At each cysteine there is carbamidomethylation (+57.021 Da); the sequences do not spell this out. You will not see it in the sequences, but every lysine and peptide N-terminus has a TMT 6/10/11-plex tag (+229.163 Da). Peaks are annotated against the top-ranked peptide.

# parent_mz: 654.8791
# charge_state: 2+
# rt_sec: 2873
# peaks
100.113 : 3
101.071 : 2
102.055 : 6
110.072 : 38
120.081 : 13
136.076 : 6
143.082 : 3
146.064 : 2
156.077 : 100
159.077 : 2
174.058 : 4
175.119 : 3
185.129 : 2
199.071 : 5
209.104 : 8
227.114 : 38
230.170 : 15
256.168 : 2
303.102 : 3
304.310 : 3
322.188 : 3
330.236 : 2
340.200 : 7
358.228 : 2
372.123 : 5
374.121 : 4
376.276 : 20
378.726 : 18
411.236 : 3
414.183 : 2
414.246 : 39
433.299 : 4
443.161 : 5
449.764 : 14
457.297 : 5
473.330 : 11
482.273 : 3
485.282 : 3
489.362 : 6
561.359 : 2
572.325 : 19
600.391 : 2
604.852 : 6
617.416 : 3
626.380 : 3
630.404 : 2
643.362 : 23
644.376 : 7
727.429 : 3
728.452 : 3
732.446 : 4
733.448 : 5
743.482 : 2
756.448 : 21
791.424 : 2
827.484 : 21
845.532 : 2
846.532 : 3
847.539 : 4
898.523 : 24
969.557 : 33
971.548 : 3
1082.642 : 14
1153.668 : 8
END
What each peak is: 156.08 y1, 227.11 y2, 340.20 y3, 411.24 y4, 482.27 y5, 358.23 b2, 457.30 b3, 572.33 b4, 643.36 b5, 756.45 b6, 827.48 b7, 898.52 b8, 969.56 b9, 1082.64 b10, 209.10 y2-18, 322.19 y3-18, 330.24 a2, 728.45 a6, 143.08 int. AA, 185.13 int. AL, 256.17 int. ALA, 110.07 H immonium, 230.17 cleaved tag
Proposed sequence: GAVDALAAALAH
P(correct): 99%
Other possibilities: none in contention
PTMs: only the fixed ones | Monoisotopic mass: 1307.7400 Da | Error: +2.8 ppm | Bond coverage: 10 of 11 | Observed mass: 1307.744 Da | Termini: one end was not made by the enzyme | Stretches of unproven order: G1-A2

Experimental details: The specimen is from Rattus norvegicus. Recorded for this sample: material: adenohypophysis; multiplexed conditions: negative control and GnRH (gonadorelin) treated. The peptides result from digestion with trypsin. Measured on Q Exactive HF (HCD).